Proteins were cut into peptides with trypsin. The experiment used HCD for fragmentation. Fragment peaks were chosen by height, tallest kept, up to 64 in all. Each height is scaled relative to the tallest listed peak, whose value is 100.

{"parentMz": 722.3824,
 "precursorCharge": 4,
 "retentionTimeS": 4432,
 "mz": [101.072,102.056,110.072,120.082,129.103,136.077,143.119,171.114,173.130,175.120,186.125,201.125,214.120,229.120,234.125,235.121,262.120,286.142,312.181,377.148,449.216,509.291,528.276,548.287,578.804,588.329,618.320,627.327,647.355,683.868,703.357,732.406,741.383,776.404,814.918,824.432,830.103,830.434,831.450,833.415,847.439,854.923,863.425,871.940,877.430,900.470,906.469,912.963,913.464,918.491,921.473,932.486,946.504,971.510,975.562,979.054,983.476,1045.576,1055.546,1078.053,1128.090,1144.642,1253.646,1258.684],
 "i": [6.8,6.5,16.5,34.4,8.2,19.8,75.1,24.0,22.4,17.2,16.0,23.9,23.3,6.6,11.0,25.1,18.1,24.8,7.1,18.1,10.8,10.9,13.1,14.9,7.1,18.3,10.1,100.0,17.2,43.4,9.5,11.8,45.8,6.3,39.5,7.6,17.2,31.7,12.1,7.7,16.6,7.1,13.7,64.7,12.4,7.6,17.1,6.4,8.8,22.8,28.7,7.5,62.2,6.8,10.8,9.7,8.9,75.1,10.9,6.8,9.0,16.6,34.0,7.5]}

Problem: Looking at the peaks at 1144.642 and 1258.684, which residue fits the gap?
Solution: Difference 114.042, in line with asparagine (N) (residue mass 114.043).

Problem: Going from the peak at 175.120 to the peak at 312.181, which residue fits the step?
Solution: Difference 137.061, in line with histidine (H) (residue mass 137.059).

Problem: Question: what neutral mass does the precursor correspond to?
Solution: Applying (m/z − 1.00728) × 4 yields 2885.500 Da.

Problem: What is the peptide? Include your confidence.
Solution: GLDIPHVDVVVNFDIPTHSKDYIHR [very high, 99%]

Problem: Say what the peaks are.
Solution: 627.327 [y10++]; 143.119 [a2+]; 1045.576 [b10+]; 871.940 [y14++]; 946.504 [b9+]; 741.383 [y12++]; 683.868 [y11++]; 814.918 [y13++]; 120.082 [imm. F]; 1253.646 [y10+]; 830.434 [y21+++ isotope]; 921.473 [y15++]; 235.121 [y5+++]; 286.142 [b3+]; 171.114 [b2+]; 201.125 [int(LD-CO)]; 214.120 [int(VN)]; 918.491 [y7+]; 136.077 [imm. Y]; 588.329 [y4+]; 377.148 [int(NFD)]; 262.120 [int(NF)]; 647.355 [int(PHVDVV)]; 830.103 [y21+++]; 175.120 [y1+]; 1144.642 [b11+]; 847.439 [b8+]; 110.072 [imm. H]; 186.125 [int(VN-CO)]; 548.287 [int(PHVDV)]; 863.425 [y14-NH3++]; 528.276 [y8++]; 831.450 [y6+]; 732.406 [b7+]; 234.125 [int(NF-CO)]; 1055.546 [y8+]; 449.216 [int(PHVD)]; 618.320 [y10-H2O++]; 703.357 [y5+]; 913.464 [y15-NH3++ isotope]; 900.470 [y7-H2O+]; 1258.684 [b12+]; 312.181 [y2+]; 578.804 [y9++]; 1078.053 [y18++]; 229.120 [int(LD)]; 912.963 [y15-NH3++]

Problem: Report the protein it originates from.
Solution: Probable ATP-dependent RNA helicase DDX47 (DDX47, Q9H0S4), residues 326 to 350.

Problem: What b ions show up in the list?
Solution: b2, b3, b7, b8, b9, b10, b11 and b12.

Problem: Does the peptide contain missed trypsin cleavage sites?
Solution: 1 altogether: after K20.